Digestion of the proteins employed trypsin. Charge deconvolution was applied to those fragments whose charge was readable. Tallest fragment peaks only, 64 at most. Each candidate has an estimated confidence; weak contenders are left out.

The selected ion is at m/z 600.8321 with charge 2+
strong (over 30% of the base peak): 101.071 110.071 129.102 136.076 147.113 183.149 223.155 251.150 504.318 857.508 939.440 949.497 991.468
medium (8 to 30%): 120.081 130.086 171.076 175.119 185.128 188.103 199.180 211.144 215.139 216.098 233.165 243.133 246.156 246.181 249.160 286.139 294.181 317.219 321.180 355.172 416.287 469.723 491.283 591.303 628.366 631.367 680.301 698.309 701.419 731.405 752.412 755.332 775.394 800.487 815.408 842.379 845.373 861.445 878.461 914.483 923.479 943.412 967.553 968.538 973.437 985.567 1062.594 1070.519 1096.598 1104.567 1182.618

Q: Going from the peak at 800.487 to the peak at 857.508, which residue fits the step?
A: The difference is 57.021, which corresponds to glycine (G), residue mass 57.021.

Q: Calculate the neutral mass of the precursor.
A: With 1.00728 as the proton mass, (m/z − 1.00728) × 2 = 1199.650 Da.

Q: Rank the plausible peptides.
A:
1) NTQGVNLEVVK [99%]

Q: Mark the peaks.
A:
147.113 → y1
246.181 → y2
701.419 → y6
800.487 → y7
857.508 → y8
985.567 → y9
216.098 → b2
129.102 → y1-H2O
130.086 → y1-NH3
967.553 → y9-H2O
968.538 → y9-NH3
188.103 → a2
101.071 → Q immonium